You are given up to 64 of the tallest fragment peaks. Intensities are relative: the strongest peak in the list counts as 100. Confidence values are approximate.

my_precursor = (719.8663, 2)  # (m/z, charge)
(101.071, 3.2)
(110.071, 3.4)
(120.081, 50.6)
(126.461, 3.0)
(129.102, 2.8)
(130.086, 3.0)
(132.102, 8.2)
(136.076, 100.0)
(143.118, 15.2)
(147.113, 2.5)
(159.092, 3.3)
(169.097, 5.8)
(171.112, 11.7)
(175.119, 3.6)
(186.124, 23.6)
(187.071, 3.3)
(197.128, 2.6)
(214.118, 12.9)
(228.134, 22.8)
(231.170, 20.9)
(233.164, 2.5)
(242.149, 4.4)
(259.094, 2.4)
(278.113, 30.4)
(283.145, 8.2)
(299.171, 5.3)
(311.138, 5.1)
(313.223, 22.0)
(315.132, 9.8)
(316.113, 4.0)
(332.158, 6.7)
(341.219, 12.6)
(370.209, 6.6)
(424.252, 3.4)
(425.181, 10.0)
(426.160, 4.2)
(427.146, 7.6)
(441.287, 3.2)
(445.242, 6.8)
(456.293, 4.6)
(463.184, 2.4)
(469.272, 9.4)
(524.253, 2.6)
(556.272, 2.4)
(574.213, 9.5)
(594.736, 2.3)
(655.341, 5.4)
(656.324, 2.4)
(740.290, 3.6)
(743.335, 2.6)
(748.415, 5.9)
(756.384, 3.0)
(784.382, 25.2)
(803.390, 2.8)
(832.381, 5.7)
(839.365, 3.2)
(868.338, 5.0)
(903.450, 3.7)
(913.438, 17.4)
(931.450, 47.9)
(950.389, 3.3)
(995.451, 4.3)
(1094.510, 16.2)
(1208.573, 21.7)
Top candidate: VAGIQGEEFYNVL (prob. 99%)
Calculated mass: 1437.7140 Da; Precursor mass error: +2.8 ppm; Bonds covered: 11 of 12; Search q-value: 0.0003; Protein: Flavodoxin-like domain-containing protein (SMACR_00501, A0A8S8ZX84); Residues: 187-199; Taxon: Sordaria macrospora
Assignments:
* 101.071 = immonium Q
* 120.081 = immonium F
* 132.102 = y1
* 136.076 = immonium Y
* 143.118 = a2
* 171.112 = b2
* 186.124 = internal NV-CO
* 187.071 = internal GE
* 214.118 = internal NV
* 228.134 = b3
* 231.170 = y2
* 242.149 = internal IQ
* 259.094 = internal EE
* 278.113 = internal YN
* 283.145 = internal FY-CO
* 299.171 = internal GIQ
* 311.138 = internal FY
* 313.223 = a4
* 315.132 = internal QGE
* 316.113 = internal GEE
* 341.219 = b4
* 370.209 = internal AGIQ
* 425.181 = internal FYN
* 463.184 = internal GEEF
* 469.272 = b5
* 524.253 = internal FYNV
* 655.341 = b7
* 756.384 = a8
* 784.382 = b8
* 903.450 = a9
* 913.438 = y7
* 931.450 = b9
* 1094.510 = b10
* 1208.573 = b11

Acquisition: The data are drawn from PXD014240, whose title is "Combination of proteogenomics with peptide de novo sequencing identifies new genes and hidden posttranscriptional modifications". Origin (species): Sordaria macrospora. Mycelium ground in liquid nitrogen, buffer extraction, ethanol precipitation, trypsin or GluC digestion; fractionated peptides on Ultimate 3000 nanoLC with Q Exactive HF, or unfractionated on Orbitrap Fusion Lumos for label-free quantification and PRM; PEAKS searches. Protein cleavage by trypsin.